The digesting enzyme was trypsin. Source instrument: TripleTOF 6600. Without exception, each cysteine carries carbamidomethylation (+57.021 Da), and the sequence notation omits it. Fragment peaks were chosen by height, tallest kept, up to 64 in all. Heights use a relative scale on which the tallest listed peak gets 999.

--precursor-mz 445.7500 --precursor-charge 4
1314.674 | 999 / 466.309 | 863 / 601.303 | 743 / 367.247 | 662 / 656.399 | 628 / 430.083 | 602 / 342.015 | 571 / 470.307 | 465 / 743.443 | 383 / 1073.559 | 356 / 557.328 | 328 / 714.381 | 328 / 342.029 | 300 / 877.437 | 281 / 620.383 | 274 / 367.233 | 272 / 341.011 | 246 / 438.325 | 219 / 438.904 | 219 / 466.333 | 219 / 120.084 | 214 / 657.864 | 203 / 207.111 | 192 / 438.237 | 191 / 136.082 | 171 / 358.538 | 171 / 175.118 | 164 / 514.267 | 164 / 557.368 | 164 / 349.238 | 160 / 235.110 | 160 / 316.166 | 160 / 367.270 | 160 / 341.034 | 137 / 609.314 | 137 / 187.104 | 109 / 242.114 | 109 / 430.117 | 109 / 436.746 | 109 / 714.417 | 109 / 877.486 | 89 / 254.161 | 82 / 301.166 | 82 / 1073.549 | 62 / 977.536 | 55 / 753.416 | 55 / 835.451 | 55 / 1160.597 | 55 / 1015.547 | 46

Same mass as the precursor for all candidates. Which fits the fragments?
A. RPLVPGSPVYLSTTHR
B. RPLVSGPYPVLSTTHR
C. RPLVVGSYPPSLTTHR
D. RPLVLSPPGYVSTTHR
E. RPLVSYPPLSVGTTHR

A - RPLVPGSPVYLSTTHR.

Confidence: 0.99
Peak labels: 175.118 y1, 207.111 y3^2, 514.267 y4, 601.303 y5, 301.166 y5^2, 714.381 y6, 877.437 y7, 1073.559 y9, 358.538 y9^3, 1160.597 y10, 609.314 y11^2, 1314.674 y12, 657.864 y12^2, 438.904 y12^3, 254.161 b2, 367.247 b3, 466.309 b4, 620.383 b6, 349.238 b3-H2O, 242.114 int. PGS, 367.233 int. LVPG, 438.237 int. PGSPV